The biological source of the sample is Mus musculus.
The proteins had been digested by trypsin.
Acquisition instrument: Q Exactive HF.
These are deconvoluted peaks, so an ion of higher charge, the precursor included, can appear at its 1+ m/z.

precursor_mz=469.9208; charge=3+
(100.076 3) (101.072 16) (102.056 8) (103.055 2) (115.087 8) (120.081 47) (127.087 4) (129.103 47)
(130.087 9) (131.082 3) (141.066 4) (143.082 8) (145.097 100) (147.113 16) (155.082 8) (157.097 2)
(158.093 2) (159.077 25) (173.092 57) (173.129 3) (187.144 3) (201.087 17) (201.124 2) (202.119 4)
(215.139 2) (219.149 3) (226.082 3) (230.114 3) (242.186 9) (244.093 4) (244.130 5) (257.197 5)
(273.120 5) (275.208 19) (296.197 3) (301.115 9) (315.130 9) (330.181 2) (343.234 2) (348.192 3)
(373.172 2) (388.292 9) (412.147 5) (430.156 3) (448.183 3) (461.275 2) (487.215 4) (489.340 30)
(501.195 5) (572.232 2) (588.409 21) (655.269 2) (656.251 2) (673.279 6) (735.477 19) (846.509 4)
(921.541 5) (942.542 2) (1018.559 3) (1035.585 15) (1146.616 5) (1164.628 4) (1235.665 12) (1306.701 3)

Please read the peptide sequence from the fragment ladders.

The precursor, m/z 469.9208 with charge state 3+, has neutral mass 1406.741 Da.

y ions, from the C-terminus, starting at water plus a proton (19.018):
y1 147.113: +128.095 = K
y2 275.208: +128.095 = K
y3 388.292: +113.084 = L/I
y4 489.340: +101.048 = T
y5 588.409: +99.069 = V
y6 735.477: +147.068 = F
y7 921.541: +186.064 = E(+57.02)
y8 1035.585: +114.044 = N
y9 1164.628: +129.043 = E
y10 1235.665: +71.037 = A
y11 1306.701: +71.036 = A
MH+ - last y ion: 101.05 = T

We read the b series from the N-terminus, starting from a proton (1.007):
b2 173.092: +172.085 = a gap, perhaps A + T
b3 244.130: +71.038 = A
b4 373.172: +129.042 = E
b5 487.215: +114.043 = N
b6 673.279: +186.064 = E(+57.02)

Matched to TAAENE(cam)FVTLKK, 1406.741 Da calc. The steps do not tell L from I, so the letters chosen there are not shown by the ladders.

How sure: fairly high, 90%
Peak annotations: 147.113 [y(1)], 275.208 [y(2)], 388.292 [y(3)], 489.340 [y(4)], 588.409 [y(5)], 735.477 [y(6)], 921.541 [y(7)], 461.275 [y(7) 2+], 1035.585 [y(8)], 1164.628 [y(9)], 1235.665 [y(10)], 1306.701 [y(11)], 173.092 [b(2)], 244.130 [b(3)], 373.172 [b(4)], 487.215 [b(5)], 673.279 [b(6)], 129.103 [y(1)-H2O], 130.087 [y(1)-NH3], 257.197 [y(2)-H2O], 1018.559 [y(8)-NH3], 1146.616 [y(9)-H2O], 155.082 [b(2)-H2O], 655.269 [b(6)-H2O], 656.251 [b(6)-NH3], 145.097 [a(2)], 115.087 [int(AA-CO)], 143.082 [int(AA)], 173.129 [int(VT-CO)], 187.144 [int(TL-CO)], 201.087 [int(AE)], 201.124 [int(VT)], 215.139 [int(TL)], 226.082 [int(EN-H2O)], 242.186 [int(LK)], 244.093 [int(EN)], 273.120 [int(NE(cam)-CO)], 301.115 [int(NE(cam))], 315.130 [int(AEN)], 330.181 [int(FVT-H2O)], 343.234 [int(TLK)], 348.192 [int(FVT)], 412.147 [int(ENE(cam)-H2O)], 430.156 [int(ENE(cam))], 448.183 [int(NE(cam)F)], 501.195 [int(AENE(cam))], 102.056 [imm. E], 120.081 [imm. F]